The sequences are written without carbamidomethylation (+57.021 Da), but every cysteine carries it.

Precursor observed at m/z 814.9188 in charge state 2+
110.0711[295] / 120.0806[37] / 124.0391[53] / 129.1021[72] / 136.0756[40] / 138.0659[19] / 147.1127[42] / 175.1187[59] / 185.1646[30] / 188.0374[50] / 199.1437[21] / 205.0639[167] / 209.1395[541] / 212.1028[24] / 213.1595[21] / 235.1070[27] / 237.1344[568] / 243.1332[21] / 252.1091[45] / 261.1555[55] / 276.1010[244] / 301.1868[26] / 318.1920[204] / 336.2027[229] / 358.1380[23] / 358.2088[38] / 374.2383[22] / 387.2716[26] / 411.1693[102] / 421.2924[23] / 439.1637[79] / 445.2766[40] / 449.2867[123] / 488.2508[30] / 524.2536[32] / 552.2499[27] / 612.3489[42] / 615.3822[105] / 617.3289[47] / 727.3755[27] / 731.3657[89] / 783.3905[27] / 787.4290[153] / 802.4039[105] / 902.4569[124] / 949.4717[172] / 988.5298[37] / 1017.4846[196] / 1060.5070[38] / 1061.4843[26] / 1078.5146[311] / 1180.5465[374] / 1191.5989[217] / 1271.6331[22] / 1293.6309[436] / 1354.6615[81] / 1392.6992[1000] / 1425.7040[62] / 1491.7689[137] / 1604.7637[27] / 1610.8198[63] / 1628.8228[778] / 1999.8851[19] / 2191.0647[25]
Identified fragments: 175.1187 y1 +R; 387.2716 y3 +VL; 615.3822 y5 +VE; 787.4290 y7 +GD; 902.4569 y8 +D; 1017.4846 y9 +D; 1180.5465 y10 +Y; 1293.6309 y11 +L; 1392.6992 y12 +V; 1491.7689 y13 +V; 237.1344 b2 +HV; 336.2027 b3 +V; 449.2867 b4 +L; 612.3489 b5 +Y; 727.3755 b6 +D; 318.1920 b3-H2O; 209.1395 a2; 421.2924 a4; 1628.8228 precursor; 185.1646 int VL-CO; 199.1437 int VV; 213.1595 int VL; 110.0711 imm. H; 136.0756 imm. Y
Leading candidate: HVVLYDDGDVEVLR (0.99)
Mods: none; Elemental formula: C72H113N19O24; Monoisotopic mass: 1627.8206 Da; Share of listed intensity explained: 68%; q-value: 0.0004

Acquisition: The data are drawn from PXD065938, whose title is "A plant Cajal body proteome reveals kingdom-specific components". The sample was prepared from Nicotiana benthamiana. Peptides were produced with trypsin as the protease. These are deconvoluted peaks, so an ion of higher charge, the precursor included, can appear at its 1+ m/z.